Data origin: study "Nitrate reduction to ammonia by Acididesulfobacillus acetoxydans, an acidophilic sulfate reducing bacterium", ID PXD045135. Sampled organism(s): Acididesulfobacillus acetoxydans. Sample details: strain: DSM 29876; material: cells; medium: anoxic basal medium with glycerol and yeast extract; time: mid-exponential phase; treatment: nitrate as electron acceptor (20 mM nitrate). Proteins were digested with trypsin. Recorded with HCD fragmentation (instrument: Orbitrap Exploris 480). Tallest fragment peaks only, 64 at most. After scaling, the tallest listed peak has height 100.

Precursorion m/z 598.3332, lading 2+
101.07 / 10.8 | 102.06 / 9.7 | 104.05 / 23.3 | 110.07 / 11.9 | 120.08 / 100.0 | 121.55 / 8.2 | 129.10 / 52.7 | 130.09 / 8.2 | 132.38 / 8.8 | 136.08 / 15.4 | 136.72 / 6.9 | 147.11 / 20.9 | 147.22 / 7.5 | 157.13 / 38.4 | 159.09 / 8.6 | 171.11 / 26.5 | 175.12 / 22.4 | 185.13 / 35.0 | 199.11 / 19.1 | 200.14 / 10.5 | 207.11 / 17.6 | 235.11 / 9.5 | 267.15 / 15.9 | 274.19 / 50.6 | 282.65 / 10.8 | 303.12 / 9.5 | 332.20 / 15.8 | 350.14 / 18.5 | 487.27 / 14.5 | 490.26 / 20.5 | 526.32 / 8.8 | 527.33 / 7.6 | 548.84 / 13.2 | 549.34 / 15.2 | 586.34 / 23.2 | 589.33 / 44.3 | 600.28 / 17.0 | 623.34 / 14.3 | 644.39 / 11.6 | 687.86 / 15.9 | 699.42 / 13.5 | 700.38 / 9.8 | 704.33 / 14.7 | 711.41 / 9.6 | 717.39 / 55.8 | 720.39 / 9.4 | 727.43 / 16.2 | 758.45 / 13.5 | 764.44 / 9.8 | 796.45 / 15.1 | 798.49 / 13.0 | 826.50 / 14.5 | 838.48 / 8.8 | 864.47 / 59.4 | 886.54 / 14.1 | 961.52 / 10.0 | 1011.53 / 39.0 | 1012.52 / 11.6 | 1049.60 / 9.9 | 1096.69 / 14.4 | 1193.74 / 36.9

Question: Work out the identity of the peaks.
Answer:
y1 +R: 175.12
y2 +V: 274.19
y4 +TD: 490.26
y5 +V: 589.33
y6 +Q: 717.39
y7 +F: 864.47
y8 +F: 1011.53
b2 +AL: 185.13
b3 +F: 332.20
y6-NH3: 700.38
a2: 157.13
imm(Q): 101.07
imm(F): 120.08

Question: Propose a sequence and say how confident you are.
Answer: ALFFQVTDVR - 99%